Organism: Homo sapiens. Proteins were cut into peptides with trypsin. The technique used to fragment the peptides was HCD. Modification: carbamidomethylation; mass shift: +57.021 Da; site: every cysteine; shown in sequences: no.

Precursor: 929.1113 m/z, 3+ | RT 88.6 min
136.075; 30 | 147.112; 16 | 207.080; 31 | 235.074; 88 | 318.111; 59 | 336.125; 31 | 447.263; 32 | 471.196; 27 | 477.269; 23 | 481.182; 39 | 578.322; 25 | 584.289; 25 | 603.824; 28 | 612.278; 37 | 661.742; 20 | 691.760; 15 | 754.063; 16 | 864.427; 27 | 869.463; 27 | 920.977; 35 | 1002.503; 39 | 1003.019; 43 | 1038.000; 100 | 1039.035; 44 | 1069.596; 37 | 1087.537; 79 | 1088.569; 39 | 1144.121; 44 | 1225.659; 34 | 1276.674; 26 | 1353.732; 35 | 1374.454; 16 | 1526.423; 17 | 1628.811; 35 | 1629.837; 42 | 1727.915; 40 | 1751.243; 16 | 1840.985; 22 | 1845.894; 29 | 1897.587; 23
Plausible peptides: {"M[Oxidation]STYLVAYIVCDFHSLSGFTSSGVK": 0.90}
Modifications: oxidation on M1
Chemical formula: C125H189N29O39S2
Theoretical neutral mass: 2784.3139 Da
Matched intensity: 42%
Bond coverage: 7 of 24
Source protein: Endoplasmic reticulum aminopeptidase 2 (ERAP2, Q6P179)
Species: Homo sapiens
Neutral mass: 2784.312 Da
Stretches of unproven order: M1-S2, Y4-L5, A7-F19, S21-V24
Peak identities:
y19++	1038.000
b2	235.074
y20++	1087.537
b3-H2O	318.111
b4-H2O	481.182
b5	612.278
int(YLVA)	447.263
a2	207.080
b3	336.125
immonium Y	136.075
y6	578.322
y5	477.269
y1	147.112